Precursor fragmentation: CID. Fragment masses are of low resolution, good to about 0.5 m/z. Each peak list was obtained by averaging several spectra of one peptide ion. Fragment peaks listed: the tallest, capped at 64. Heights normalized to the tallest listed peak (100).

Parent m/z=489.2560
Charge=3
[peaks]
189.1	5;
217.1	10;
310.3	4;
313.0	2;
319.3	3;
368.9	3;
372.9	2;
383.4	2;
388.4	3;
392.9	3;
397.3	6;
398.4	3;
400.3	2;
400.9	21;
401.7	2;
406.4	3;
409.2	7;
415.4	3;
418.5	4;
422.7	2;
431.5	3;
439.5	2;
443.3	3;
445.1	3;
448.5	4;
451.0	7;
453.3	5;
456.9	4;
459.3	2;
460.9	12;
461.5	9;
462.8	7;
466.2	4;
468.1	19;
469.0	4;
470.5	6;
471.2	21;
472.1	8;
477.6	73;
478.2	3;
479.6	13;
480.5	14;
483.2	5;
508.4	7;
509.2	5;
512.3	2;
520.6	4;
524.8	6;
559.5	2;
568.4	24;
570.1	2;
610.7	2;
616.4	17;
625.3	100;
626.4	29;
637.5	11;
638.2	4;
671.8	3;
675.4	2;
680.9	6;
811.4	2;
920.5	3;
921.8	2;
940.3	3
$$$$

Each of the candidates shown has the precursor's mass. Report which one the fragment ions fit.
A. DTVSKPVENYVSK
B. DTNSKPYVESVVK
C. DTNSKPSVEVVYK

Candidate C: DTNSKPSVEVVYK. Matches among the b and y ions: 6 for A, 10 for B and 16 for C.

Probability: 99%
Fragment assignments:
189.1 a2
217.1 b2
310.3 y2
368.9 y6^2+
409.2 y3
415.4 b8^2+
460.9 y8^2+
471.2 b9-H2O^2+ or b9-NH3^2+
479.6 b9^2+
508.4 y4
524.8 y9^2+
568.4 y10^2+
616.4 y11-H2O^2+
625.3 y11^2+
637.5 y5
920.5 y8